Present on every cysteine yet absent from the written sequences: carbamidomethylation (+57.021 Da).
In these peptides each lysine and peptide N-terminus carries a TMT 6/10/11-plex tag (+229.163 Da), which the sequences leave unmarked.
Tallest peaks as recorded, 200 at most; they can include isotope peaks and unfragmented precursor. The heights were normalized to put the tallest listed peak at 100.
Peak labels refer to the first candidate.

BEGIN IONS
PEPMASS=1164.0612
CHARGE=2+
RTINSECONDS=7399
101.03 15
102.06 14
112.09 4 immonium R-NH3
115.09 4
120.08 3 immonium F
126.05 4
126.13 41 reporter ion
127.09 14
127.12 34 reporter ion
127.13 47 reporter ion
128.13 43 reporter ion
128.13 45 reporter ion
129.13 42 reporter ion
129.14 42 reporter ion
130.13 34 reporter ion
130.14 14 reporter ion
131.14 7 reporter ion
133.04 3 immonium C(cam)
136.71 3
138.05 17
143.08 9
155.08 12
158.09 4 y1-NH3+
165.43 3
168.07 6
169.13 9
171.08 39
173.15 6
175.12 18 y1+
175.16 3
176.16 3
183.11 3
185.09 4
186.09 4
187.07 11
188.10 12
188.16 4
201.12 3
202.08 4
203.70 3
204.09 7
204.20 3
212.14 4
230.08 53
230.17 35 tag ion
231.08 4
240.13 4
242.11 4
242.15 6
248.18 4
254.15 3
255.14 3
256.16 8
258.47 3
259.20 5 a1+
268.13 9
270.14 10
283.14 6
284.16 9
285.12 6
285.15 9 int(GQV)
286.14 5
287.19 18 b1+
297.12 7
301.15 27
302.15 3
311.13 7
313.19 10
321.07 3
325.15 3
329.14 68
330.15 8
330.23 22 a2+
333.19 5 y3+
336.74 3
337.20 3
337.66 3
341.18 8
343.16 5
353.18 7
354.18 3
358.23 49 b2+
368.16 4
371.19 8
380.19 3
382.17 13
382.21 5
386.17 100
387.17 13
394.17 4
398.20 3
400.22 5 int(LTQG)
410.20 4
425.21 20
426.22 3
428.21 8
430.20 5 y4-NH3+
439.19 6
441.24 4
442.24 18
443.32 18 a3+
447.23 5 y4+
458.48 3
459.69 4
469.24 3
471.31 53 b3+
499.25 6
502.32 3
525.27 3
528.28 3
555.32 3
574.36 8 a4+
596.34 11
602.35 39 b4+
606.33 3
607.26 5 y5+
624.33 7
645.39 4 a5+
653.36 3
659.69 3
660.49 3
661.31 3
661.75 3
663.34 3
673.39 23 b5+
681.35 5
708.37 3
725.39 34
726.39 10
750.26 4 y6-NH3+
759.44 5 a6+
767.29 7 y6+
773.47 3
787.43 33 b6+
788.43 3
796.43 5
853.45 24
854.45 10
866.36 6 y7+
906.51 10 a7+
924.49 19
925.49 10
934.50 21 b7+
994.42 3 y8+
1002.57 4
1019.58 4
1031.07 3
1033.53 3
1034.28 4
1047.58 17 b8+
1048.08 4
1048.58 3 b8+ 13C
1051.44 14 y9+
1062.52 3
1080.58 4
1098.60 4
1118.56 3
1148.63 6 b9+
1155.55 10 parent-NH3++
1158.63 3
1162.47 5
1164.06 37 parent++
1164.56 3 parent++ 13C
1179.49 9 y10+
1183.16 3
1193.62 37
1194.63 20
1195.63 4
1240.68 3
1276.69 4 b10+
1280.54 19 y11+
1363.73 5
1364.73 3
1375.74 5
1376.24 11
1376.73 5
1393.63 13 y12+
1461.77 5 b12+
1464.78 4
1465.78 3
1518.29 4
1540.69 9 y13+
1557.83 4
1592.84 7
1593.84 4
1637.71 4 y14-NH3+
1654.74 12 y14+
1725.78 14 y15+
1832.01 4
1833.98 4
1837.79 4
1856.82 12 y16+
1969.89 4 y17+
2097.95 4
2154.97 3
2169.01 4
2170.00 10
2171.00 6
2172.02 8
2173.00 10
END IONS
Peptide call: GALMANFLTQGQVCCNGTR (0.99)
Calculated mass: 2326.1183 Da
Intensity explained: 46%
Backbone bonds with an ion: 17 of 18
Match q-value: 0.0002
Taxon: Mus musculus

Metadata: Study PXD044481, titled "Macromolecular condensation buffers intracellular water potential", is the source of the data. The material is from Mus musculus. Lysis in urea, Lys-C/trypsin digestion, TMT10plex labelling, pooled, basic pH reverse-phase fractionation into 18 fractions, nanoLC-MS/MS on Q Exactive Plus, data-dependent acquisition. Sample conditions: material: primary lung fibroblasts; tmt channels: control, hypoosmotic, hyperosmotic, low temperature, high temperature (duplicates) mixed in one run. Proteolysis was carried out with trypsin. The fragments were produced by HCD.